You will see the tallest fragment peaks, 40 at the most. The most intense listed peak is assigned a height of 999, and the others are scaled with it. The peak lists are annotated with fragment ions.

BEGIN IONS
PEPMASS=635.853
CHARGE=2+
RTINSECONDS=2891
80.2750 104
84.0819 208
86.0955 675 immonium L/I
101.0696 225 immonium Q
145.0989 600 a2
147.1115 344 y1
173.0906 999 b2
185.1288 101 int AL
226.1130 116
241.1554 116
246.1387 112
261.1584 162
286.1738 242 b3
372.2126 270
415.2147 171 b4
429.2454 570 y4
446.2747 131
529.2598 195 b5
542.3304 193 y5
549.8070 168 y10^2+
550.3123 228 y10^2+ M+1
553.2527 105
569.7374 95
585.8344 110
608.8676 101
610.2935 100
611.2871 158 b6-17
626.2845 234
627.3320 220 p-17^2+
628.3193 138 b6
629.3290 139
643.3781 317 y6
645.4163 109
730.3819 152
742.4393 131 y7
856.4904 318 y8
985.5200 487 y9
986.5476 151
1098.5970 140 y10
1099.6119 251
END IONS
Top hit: TALENVTLGPQK
Assignment confidence: 99%
Other contenders: n/a
Molecular formula: C55H95N15O19 | Theoretical neutral mass: 1269.6929 Da | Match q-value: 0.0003 | Protein's organism: Haloferax mediterranei | Measured neutral mass: 1269.691 Da

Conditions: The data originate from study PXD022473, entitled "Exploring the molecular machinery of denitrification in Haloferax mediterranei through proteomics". Taxon: Haloferax mediterranei ATCC 33500. Protease: trypsin. Fragmented using CID.